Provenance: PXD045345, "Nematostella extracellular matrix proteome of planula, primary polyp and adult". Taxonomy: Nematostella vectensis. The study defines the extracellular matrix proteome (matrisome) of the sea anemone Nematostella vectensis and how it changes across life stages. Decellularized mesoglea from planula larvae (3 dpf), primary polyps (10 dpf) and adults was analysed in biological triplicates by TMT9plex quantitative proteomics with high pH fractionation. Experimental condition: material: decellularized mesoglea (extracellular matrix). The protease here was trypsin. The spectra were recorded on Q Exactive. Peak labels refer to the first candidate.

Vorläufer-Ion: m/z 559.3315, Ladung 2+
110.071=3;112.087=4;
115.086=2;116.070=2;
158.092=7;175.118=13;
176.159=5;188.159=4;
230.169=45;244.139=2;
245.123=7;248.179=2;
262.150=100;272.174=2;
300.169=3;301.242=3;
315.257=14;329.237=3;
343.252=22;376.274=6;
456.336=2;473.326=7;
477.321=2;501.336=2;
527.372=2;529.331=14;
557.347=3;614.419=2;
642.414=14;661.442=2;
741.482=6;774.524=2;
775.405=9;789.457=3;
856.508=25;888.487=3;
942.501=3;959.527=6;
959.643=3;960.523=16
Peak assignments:
m/z 175.118: y1+ +R
m/z 262.150: y2+ +S
m/z 775.405: y6+
m/z 343.252: b1+ +[+229.1629]-I
m/z 529.331: b2+ +W
m/z 642.414: b3+ +L
m/z 741.482: b4+ +V
m/z 856.508: b5+ +D
m/z 158.092: y1-NH3+
m/z 244.139: y2-H2O+
m/z 245.123: y2-NH3+
m/z 315.257: a1+
m/z 501.336: a2+
m/z 614.419: a3+
m/z 272.174: internal WL-CO
m/z 300.169: internal WL
m/z 112.087: imm(R-NH3)
m/z 230.169: tag ion
Suggested sequence: [+229.1629]-IWLVDSR (0.99)
Molecular formula: C49[13C]4H85N12[15N]O13 | Calculated monoisotopic mass: 1116.6494 Da | Intensity explained: 78% | Bond coverage: 6 of 6 | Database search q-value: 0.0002 | Observed mass: 1116.648 Da | Order not fixed by the main ion series: none